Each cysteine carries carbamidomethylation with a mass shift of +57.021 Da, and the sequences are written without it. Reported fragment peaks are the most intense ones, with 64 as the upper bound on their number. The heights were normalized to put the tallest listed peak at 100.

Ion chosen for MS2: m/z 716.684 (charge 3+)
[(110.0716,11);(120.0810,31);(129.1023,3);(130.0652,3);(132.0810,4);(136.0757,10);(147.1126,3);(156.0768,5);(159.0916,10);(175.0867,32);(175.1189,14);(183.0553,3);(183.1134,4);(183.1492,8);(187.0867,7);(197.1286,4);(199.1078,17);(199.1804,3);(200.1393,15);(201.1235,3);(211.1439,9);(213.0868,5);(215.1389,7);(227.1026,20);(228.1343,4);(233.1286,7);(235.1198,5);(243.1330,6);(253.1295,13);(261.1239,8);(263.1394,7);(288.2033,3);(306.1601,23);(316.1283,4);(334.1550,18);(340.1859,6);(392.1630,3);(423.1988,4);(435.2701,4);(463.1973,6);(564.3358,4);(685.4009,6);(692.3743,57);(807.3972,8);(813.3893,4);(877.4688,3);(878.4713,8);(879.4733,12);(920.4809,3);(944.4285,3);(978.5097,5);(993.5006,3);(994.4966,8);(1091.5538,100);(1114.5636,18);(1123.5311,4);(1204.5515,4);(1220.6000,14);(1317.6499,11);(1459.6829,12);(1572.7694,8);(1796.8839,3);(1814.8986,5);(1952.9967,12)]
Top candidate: FWEIISEEHGIDPTGVYR
Match confidence: almost certain
Molecular formula: C99H142N24O30
Theoretical neutral mass: 2147.0324 Da
Share of listed intensity explained: 36%
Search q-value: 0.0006
Neutral mass: 2147.030 Da
Order taken from the database: F1-W2, S6-E8, H9-G10, P13-Y17
Fragment annotation: 692.3743 (y6) | 120.0810 (Imm-F) | 306.1601 (a2) | 1114.5636 (y10) | 334.1550 (b2) | 175.1189 (y1) | 1459.6829 (y13) | 110.0716 (Imm-H) | 136.0757 (Imm-Y) | 159.0916 (Imm-W) | 1572.7694 (y14) | 807.3972 (y7) | 463.1973 (b3) | 1814.8986 (y16) | 423.1988 (internal-HGID) | 1796.8839 (y16-H2O) | 920.4809 (y8)

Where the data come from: Species in the dataset: Spodoptera frugiperda and Trichoplusia ni. Conditions of this sample: strain: Sf21; material: cells; extract: tryptic peptides, high pH reversed-phase prefractionated; method: MaxQuant Andromeda peak list, HCD FTMS. Digestion was done with trypsin. Processing: isotope clusters collapsed and converted to charge 1; other peaks left as measured.